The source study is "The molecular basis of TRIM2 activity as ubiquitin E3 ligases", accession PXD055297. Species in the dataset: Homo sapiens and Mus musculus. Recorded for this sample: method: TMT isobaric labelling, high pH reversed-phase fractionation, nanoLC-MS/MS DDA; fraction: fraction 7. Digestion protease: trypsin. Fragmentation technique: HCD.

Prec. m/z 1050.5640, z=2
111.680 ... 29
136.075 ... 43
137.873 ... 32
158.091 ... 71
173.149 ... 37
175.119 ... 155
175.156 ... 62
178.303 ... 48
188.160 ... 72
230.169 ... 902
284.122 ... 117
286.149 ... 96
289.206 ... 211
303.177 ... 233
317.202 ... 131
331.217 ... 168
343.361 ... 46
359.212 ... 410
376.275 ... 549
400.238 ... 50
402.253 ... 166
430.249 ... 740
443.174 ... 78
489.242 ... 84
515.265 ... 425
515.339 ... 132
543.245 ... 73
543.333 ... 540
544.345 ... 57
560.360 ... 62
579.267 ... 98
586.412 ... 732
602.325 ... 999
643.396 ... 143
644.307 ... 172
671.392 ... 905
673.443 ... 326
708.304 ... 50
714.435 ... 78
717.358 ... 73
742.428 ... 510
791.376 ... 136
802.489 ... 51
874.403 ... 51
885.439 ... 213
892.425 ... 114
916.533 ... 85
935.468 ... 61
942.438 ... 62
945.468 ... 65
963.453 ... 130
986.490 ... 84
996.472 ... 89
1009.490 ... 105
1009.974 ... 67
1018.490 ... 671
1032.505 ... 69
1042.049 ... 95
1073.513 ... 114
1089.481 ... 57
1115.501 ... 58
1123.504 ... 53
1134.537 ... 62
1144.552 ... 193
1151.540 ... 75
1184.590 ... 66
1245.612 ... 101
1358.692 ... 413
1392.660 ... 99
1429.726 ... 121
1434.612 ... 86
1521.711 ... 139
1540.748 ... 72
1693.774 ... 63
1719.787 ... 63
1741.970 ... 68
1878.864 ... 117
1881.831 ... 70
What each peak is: 376.275 [y1 +K[+229.1629]]; 586.412 [y3 +PL]; 673.443 [y4 +S]; 802.489 [y5 +E]; 916.533 [y6 +N]; 1358.692 [y10]; 1429.726 [y11 +A]; 359.212 [b1 +[+229.1629]-E]; 430.249 [b2 +A]; 543.333 [b3 +I]; 671.392 [b4 +Q]; 742.428 [b5 +A]; 1184.590 [b9]; 331.217 [a1]; 402.253 [a2]; 515.339 [a3]; 643.396 [a4]; 714.435 [a5]; 1042.049 [precursor-NH3^2]; 443.174 [int PSEE]; 230.169 [whole tag]
Leading candidate: [+229.1629]-EAIQAPSEENESPLK[+229.1629]
P(correct): 0.99
PTMs: a TMT 6/10/11-plex tag on the N-terminus and a TMT 6/10/11-plex tag on K15
Formula: C85[13C]8H152N20[15N]2O32
Error: -0.8 ppm
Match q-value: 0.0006
Measured neutral mass: 2099.113 Da
Looks chimeric with: [+229.1629]-SM[+15.9949]DEFTASTPADLGEAGR (2+, m/z 1050.49): 175.119 [y1]; 303.177 [y3]; 489.242 [y5]; 579.267 [b3]; 602.325 [y6]; 708.304 [b4]; 885.439 [y9]; 986.490 [y10]; 1073.513 [y11]; 1144.552 [y12]; 1245.612 [y13]; 1521.711 [y15]